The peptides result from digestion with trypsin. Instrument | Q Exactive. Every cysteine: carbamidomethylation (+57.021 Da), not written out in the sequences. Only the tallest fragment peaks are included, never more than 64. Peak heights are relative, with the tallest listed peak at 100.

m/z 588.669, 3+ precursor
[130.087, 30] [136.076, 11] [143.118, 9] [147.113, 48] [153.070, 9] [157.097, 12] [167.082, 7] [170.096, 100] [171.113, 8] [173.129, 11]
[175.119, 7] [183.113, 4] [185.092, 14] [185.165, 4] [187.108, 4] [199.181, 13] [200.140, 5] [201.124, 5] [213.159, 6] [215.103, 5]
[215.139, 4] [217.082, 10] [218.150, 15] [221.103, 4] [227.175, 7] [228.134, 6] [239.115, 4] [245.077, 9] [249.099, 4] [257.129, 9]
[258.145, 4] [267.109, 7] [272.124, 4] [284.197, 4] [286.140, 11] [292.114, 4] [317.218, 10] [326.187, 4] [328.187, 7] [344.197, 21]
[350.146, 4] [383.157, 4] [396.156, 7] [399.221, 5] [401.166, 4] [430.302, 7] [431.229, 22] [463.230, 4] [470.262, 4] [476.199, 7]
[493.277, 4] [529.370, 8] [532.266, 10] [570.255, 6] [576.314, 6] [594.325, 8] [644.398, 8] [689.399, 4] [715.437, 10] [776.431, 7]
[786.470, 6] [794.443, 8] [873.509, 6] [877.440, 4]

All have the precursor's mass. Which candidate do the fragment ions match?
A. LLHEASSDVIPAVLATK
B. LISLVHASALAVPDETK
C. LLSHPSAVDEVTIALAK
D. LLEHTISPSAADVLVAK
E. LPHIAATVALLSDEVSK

The answer is D. Match counts for b and y ions: 3 for A, 2 for B, 3 for C, 13 for D and 1 for E.

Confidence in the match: 99%
Ions assigned: y1-NH3 130.087 | y1 147.113 | a2 199.181 | y2-H2O 200.140 | y2-NH3 201.124 | y2 218.150 | b2 227.175 | internal-SPS 272.124 | internal-LVA 284.197 | internal-ADV 286.140 | y3 317.218 | internal-DVL 328.187 | internal-TISP 399.221 | y4 430.302 | y14³⁺ 470.262 | b4 493.277 | y5 529.370 | b5-H2O 576.314 | b5 594.325 | y6 644.398 | b6-H2O 689.399 | y7 715.437 | b7-H2O 776.431 | y8 786.470 | b7 794.443 | y9 873.509